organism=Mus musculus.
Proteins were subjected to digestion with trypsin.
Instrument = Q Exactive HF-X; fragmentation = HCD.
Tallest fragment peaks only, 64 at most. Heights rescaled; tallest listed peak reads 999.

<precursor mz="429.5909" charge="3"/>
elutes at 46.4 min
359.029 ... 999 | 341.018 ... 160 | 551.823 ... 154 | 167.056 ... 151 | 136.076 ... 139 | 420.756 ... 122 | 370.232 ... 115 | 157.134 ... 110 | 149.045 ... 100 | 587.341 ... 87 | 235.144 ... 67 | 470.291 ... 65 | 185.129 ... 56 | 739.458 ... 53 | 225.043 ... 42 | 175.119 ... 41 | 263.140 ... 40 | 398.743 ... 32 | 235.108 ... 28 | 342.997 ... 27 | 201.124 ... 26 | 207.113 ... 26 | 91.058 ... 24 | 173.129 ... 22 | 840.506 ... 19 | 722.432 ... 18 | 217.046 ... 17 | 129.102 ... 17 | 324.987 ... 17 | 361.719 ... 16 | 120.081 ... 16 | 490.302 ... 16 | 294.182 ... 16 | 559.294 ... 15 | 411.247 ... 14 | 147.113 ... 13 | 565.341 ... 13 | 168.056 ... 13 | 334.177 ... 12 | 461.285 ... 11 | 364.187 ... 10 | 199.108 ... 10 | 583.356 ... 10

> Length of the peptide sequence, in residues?
A total of 11 residues.

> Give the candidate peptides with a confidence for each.
- LAYVTPTIPRR [99%]

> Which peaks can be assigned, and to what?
{"175.12": "y1", "739.46": "y6", "370.23": "y6++", "840.51": "y7", "420.76": "y7++", "470.29": "y8++", "551.82": "y9++", "587.34": "y10++", "185.13": "b2", "411.25": "y3-NH3", "722.43": "y6-NH3", "361.72": "y6-NH3++", "461.29": "y8-H2O++", "157.13": "a2", "334.18": "internal-AYV", "364.19": "internal-YVT", "136.08": "Imm-Y"}

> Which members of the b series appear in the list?
b2.